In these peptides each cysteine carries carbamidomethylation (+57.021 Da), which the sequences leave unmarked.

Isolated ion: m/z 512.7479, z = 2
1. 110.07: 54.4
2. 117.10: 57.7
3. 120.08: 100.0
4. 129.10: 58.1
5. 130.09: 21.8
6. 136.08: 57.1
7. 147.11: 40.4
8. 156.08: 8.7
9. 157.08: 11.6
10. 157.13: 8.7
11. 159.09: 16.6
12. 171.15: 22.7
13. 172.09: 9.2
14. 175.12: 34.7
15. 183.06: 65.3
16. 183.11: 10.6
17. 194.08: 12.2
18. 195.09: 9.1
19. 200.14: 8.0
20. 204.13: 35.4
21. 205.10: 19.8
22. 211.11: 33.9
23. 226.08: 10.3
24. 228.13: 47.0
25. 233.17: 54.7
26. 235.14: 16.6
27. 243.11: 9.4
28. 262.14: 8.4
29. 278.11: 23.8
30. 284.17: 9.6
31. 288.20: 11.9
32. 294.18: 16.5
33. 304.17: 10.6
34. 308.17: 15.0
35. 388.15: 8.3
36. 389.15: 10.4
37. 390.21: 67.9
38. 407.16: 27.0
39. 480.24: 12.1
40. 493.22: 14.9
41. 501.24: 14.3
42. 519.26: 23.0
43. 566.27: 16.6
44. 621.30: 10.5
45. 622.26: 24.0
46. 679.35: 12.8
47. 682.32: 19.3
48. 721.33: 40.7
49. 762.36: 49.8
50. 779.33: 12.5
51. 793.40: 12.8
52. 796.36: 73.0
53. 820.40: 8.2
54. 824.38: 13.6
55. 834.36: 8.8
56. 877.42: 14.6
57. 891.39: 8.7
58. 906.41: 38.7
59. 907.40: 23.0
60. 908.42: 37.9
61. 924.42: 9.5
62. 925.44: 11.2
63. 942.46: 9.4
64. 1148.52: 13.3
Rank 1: FGVVECSAR
Conf.: fairly confident
Could also be: nothing close
Monoisotopic mass: 1023.4808 Da
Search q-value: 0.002
Residues whose order the peaks leave open: C6-S7
Ions assigned:
1. 110.07: 54.4 n/a
2. 117.10: 57.7 n/a
3. 120.08: 100.0 imm(F)
4. 129.10: 58.1 n/a
5. 130.09: 21.8 n/a
6. 136.08: 57.1 n/a
7. 147.11: 40.4 n/a
8. 156.08: 8.7 n/a
9. 157.08: 11.6 n/a
10. 157.13: 8.7 n/a
11. 159.09: 16.6 n/a
12. 171.15: 22.7 n/a
13. 172.09: 9.2 n/a
14. 175.12: 34.7 y(1)
15. 183.06: 65.3 n/a
16. 183.11: 10.6 n/a
17. 194.08: 12.2 n/a
18. 195.09: 9.1 n/a
19. 200.14: 8.0 n/a
20. 204.13: 35.4 n/a
21. 205.10: 19.8 b(2)
22. 211.11: 33.9 n/a
23. 226.08: 10.3 n/a
24. 228.13: 47.0 n/a
25. 233.17: 54.7 n/a
26. 235.14: 16.6 n/a
27. 243.11: 9.4 n/a
28. 262.14: 8.4 n/a
29. 278.11: 23.8 n/a
30. 284.17: 9.6 n/a
31. 288.20: 11.9 n/a
32. 294.18: 16.5 n/a
33. 304.17: 10.6 b(3)
34. 308.17: 15.0 n/a
35. 388.15: 8.3 n/a
36. 389.15: 10.4 n/a
37. 390.21: 67.9 n/a
38. 407.16: 27.0 n/a
39. 480.24: 12.1 n/a
40. 493.22: 14.9 y(4)
41. 501.24: 14.3 n/a
42. 519.26: 23.0 n/a
43. 566.27: 16.6 n/a
44. 621.30: 10.5 n/a
45. 622.26: 24.0 y(5)
46. 679.35: 12.8 n/a
47. 682.32: 19.3 n/a
48. 721.33: 40.7 y(6)
49. 762.36: 49.8 n/a
50. 779.33: 12.5 b(7)
51. 793.40: 12.8 n/a
52. 796.36: 73.0 n/a
53. 820.40: 8.2 y(7)
54. 824.38: 13.6 n/a
55. 834.36: 8.8 n/a
56. 877.42: 14.6 y(8)
57. 891.39: 8.7 n/a
58. 906.41: 38.7 n/a
59. 907.40: 23.0 n/a
60. 908.42: 37.9 n/a
61. 924.42: 9.5 n/a
62. 925.44: 11.2 n/a
63. 942.46: 9.4 n/a
64. 1148.52: 13.3 n/a
Apparently also in the isolation window: VQNYEWGK, 2+, precursor 512.25. Ions: 147.11 (y(1)); 204.13 (y(2)); 228.13 (b(2)); 390.21 (y(3)); 519.26 (y(4)); 682.32 (y(5)); 796.36 (y(6)); 924.42 (y(7))

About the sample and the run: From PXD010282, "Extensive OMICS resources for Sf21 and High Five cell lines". The study covers Spodoptera frugiperda and Trichoplusia ni. Experimental condition: strain: Sf21; material: cells; extract: tryptic peptides, high pH reversed-phase prefractionated; method: MaxQuant Andromeda peak list, HCD FTMS. Enzymatic digestion was performed using trypsin. These are deconvoluted peaks, so an ion of higher charge, the precursor included, can appear at its 1+ m/z.